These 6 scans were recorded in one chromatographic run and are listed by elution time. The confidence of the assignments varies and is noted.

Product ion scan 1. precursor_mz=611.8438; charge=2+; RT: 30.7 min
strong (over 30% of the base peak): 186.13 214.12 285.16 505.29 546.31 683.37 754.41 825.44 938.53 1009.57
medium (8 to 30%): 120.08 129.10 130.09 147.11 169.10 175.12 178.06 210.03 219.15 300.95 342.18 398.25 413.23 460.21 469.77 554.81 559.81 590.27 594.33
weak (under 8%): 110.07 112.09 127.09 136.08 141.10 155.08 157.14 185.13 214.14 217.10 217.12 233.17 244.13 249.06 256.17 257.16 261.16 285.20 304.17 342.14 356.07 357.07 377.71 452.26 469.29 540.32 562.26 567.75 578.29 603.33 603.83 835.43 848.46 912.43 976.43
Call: NVAIAAHGNSLR - moderate, 75%
Labelled peaks: imm H 110.07; imm R-NH3 112.09; internal-AI-CO 157.14; y(1) 175.12; internal-AI 185.13; a(2) 186.13; b(2) 214.12; internal-AIA 256.17; a(3) 257.16; b(3) 285.16; y(7)++ 377.71; b(4) 398.25; y(8)++ 413.23; b(5)-NH3 452.26; b(5) 469.29; y(9)++ 469.77; y(10)++ 505.29; b(6) 540.32; y(5) 546.31; p-NH3++ 603.33; p-NH3++ 13C 603.83; y(6) 683.37; y(7) 754.41; y(8) 825.44; y(9) 938.53; y(10) 1009.57

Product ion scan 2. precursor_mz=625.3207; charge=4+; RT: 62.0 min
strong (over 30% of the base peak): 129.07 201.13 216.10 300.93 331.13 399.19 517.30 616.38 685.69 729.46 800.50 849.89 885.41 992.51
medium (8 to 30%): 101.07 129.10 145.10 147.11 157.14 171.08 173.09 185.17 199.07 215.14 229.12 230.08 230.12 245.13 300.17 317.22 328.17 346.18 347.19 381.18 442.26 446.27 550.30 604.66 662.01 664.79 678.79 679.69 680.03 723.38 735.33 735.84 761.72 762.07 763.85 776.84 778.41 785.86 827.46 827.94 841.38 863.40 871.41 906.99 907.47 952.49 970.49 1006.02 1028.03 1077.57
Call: TNDIAGDGTTTATVLTQAIVAEGLK and a calcium ion in place of two protons (+37.947 Da), position not fixed by the fragments - weak, 40%
Labelled peaks: imm Q 101.07; y(1)-H2O 129.10; y(1) 147.11; b(2)-NH3 199.07; b(2) 216.10; y(3) 317.22; b(3) 331.13; y(4) 446.27; y(5) 517.30; y(6) 616.38; y(7) 729.46; y(8) 800.50; y(20)++ 992.51; y(21)++ 1028.03

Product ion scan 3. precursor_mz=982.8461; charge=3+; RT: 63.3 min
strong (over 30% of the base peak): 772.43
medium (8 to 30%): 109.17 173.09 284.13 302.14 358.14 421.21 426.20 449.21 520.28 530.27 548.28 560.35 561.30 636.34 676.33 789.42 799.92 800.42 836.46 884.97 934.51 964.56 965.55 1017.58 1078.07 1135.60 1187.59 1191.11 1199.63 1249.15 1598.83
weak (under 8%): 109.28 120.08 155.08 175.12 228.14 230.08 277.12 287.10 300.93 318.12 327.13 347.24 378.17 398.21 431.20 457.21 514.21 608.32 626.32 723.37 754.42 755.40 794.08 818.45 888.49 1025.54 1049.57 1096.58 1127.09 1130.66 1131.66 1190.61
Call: ATEFVQN[Deamidated]GMVVGIGSGSTIAHVIDSLGER picked at isotope +1 - strong, 90%
PTMs: deamidation on N7
Labelled peaks: imm F 120.08; b(2)-H2O 155.08; b(2) 173.09; y(1) 175.12; internal-VQ 228.14; internal-EF 277.12; b(3)-H2O 284.13; b(3) 302.14; internal-TEF 378.17; a(4) 421.21; b(4)-H2O 431.20; b(4) 449.21; a(5) 520.28; b(5)-H2O 530.27; b(5) 548.28; y(5) 561.30; b(6) 676.33; y(7) 789.42; y(16)++ 799.92; y(16)++ 13C 800.42; y(18)++ 884.97; y(8) 888.49; y(19)++ 934.51; y(9) 1025.54; y(21)++ 1049.57; y(22)++ 1078.07; y(10) 1096.58; b(23)-NH3++ 1127.09; b(23)++ 1135.60; y(24)-H2O++ 1190.61; y(24)-NH3++ 1191.11; y(24)++ 1199.63; y(25)++ 1249.15; y(16) 1598.83

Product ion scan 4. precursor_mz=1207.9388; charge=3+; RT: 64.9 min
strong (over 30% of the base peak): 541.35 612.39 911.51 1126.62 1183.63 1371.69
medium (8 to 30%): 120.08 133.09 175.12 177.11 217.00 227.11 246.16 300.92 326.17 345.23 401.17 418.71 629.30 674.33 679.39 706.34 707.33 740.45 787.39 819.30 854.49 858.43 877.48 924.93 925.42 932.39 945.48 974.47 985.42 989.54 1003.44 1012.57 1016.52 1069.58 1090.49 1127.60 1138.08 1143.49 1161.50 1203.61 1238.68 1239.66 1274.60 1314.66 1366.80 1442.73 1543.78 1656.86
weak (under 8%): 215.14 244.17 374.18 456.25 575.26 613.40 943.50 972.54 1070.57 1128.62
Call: AAEESSEDIASAISGADM[Oxidation]IVITAGMGGGTGNGAAPVVAR picked at isotope +2 - strong, 90%
PTMs: oxidation on M18
Labelled peaks: y(1) 175.12; internal-IT 215.14; y(2) 246.16; y(3) 345.23; b(4) 401.17; y(10)++ 456.25; y(5) 541.35; y(6) 612.39; y(8) 740.45; b(8) 819.30; y(9) 854.49; y(10) 911.51; b(9) 932.39; b(10)-H2O 985.42; b(10) 1003.44; y(11) 1012.57; y(12) 1069.58; y(13) 1126.62; b(12)-H2O 1143.49; b(12) 1161.50; y(14) 1183.63; b(13) 1274.60; y(15) 1314.66; y(16) 1371.69; y(17) 1442.73; y(18) 1543.78; y(19) 1656.86

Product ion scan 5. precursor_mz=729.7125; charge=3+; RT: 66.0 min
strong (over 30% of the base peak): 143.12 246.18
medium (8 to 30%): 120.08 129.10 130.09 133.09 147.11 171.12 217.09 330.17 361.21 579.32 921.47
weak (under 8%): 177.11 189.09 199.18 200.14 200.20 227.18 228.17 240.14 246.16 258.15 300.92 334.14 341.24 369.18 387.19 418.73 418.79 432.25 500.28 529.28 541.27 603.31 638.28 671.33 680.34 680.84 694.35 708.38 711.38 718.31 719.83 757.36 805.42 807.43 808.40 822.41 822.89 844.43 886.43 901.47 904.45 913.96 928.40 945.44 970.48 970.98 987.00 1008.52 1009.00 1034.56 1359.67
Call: no reliable match

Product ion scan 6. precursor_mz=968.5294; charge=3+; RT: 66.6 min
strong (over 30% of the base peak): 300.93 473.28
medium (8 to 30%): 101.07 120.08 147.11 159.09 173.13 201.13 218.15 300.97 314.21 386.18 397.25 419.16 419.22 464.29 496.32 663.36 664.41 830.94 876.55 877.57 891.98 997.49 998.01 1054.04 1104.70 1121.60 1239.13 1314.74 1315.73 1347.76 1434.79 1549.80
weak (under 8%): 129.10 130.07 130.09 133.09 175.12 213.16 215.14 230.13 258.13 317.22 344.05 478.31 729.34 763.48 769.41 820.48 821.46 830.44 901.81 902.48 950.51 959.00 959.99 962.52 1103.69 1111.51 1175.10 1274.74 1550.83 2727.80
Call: TVLIQELIHNIAQGHN[Deamidated]GISVFTGVGER - strong, 85%
PTMs: deamidation on N16
Labelled peaks: imm Q 101.07; imm F 120.08; a(2) 173.13; y(1) 175.12; b(2) 201.13; b(3) 314.21; b(16)++ 891.98; p-H2O+++ 962.52; y(19)++ 997.49; y(20)++ 1054.04; y(11) 1121.60; y(22)++ 1175.10; y(23)++ 1239.13; b(11) 1274.74

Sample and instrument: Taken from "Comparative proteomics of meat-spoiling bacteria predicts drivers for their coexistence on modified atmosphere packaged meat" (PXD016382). Sample conditions: material: bacterial cells; medium: meat simulation medium; time: exponential growth phase. Digestion enzyme: trypsin. Instrument: Q Exactive HF-X, HCD.